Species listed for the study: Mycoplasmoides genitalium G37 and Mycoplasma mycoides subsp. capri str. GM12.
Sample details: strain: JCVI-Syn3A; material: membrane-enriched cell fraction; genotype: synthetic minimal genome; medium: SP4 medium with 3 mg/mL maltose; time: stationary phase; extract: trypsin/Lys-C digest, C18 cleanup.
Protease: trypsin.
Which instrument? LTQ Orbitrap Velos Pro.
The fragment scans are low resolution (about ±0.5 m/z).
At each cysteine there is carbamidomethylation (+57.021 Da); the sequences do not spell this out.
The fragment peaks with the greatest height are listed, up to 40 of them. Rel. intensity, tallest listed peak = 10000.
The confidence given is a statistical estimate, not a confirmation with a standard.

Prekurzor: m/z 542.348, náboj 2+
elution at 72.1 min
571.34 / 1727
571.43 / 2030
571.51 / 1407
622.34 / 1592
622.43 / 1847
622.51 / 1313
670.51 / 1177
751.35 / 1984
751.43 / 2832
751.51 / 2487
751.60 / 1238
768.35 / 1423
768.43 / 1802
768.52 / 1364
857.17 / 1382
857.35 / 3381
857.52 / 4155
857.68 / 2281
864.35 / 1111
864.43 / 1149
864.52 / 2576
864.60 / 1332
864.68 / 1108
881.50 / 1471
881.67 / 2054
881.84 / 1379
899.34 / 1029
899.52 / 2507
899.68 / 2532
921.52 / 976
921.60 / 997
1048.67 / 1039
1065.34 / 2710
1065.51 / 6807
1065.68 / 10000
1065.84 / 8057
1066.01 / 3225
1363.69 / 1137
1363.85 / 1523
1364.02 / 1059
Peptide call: LATQVALVLR (90%)
Mods: none
Formula: C49H90N14O13
Theoretical neutral mass: 1082.6812 Da
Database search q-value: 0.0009
From protein: Large ribosomal subunit protein uL13 (rplM, Q6MSQ6)
Stretches of unproven order: L1-A2, T3-Q4, A6-R10
Annotated peaks: 899.68 y8, 571.43 y5, 881.50 y8-H2O or a9, 670.51 y6